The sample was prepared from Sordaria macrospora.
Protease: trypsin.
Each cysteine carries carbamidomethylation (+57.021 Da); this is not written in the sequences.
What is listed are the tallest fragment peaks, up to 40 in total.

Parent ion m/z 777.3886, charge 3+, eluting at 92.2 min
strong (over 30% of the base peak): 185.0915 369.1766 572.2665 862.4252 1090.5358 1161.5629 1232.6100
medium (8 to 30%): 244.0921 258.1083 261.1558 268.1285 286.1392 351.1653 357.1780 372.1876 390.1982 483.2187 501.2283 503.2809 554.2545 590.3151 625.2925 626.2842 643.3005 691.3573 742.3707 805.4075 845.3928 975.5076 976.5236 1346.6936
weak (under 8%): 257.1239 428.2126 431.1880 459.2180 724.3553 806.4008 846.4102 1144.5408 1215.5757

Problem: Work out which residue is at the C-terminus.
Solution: That is lysine (K).

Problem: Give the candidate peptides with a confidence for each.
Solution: [Acetyl]-AATTNAAVDQLAADLGNTSLENK
Estimated probability: 99%

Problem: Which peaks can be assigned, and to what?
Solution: 261.16 (y2); 390.20 (y3); 503.28 (y4); 590.32 (y5); 691.36 (y6); 805.41 (y7); 862.43 (y8); 975.51 (y9); 1090.54 (y10); 1161.56 (y11); 1232.61 (y12); 185.09 (b2); 286.14 (b3); 501.23 (b5); 572.27 (b6); 643.30 (b7); 742.37 (b8); 372.19 (y3-H2O); 845.39 (y8-NH3); 1144.54 (y11-NH3); 1215.58 (y12-NH3); 268.13 (b3-H2O); 369.18 (b4-H2O); 483.22 (b5-H2O); 554.25 (b6-H2O); 625.29 (b7-H2O); 724.36 (b8-H2O); 244.09 (internal DQ); 257.12 (internal NAA); 258.11 (internal AAD); 357.18 (internal DQL); 428.21 (internal DQLA)

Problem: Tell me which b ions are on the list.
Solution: b2, b3, b5, b6, b7 and b8.